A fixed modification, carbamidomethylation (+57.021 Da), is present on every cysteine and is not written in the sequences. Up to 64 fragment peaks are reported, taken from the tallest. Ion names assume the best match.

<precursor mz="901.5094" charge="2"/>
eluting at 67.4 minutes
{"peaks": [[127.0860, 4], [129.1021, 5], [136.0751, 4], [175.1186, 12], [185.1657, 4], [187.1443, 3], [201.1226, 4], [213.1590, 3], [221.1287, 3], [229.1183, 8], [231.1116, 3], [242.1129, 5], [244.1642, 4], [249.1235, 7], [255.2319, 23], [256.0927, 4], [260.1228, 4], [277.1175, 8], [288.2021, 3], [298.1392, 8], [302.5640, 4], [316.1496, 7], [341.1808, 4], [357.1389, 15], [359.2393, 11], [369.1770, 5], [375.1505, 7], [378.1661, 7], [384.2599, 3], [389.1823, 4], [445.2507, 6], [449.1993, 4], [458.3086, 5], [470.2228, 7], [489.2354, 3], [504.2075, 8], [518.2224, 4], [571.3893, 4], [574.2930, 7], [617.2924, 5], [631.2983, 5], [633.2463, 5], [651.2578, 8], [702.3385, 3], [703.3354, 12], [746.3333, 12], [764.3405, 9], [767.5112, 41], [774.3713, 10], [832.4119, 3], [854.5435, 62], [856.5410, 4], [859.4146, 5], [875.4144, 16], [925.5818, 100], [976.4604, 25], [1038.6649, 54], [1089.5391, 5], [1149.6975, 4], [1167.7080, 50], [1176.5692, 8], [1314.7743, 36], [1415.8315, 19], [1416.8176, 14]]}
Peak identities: 175.12 y1 +R | 288.20 y2 +L | 359.24 y3 +A | 458.31 y4 +V | 571.39 y5 +L | 767.51 y7 +PV | 854.54 y8 +S | 925.58 y9 +A | 1038.66 y10 +I | 1167.71 y11 +E | 1314.77 y12 +F | 1415.83 y13 +T | 229.12 b2 +ID | 316.15 b3 +S | 764.34 b7 | 1149.70 y11-H2O | 298.14 b3-H2O | 369.18 b4-H2O | 470.22 b5-H2O | 617.29 b6-H2O | 746.33 b7-H2O | 859.41 b8-H2O | 201.12 a2 | 185.17 int VL-CO | 213.16 int VL | 221.13 int TF-CO | 231.11 int TF-H2O | 242.11 int SAT-H2O | 249.12 int TF | 260.12 int SAT | 277.12 int FE | 375.15 int DSAT | 378.17 int TFE | 449.20 int ATFE
Peptide matches: {"IDSATFEIASPVLVALR": "99%"}
Modified residues: none
Monoisotopic mass: 1800.9985 Da
Precursor error: +3.2 ppm
Share of listed intensity explained: 70%
Cleavages seen: 14 of 16
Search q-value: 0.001
Species: Craspedostauros australis
Residues whose order the peaks leave open: I1-D2, P11-V12

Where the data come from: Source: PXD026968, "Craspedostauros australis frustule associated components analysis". Sample: Craspedostauros australis. Proteomic characterization of frustule associated components (FACs) from the fouling diatom Craspedostauros australis, to identify the polypeptide (caFAP1) that forms the cell wall coating. Anion-exchange purified FACs were analysed as gel bands, and the whole urea/DTT cell wall extract was analysed in gel pieces. The sample: material: frustule (cell wall) extract. The proteins were cleaved with trypsin. Instrument used: Q Exactive HF.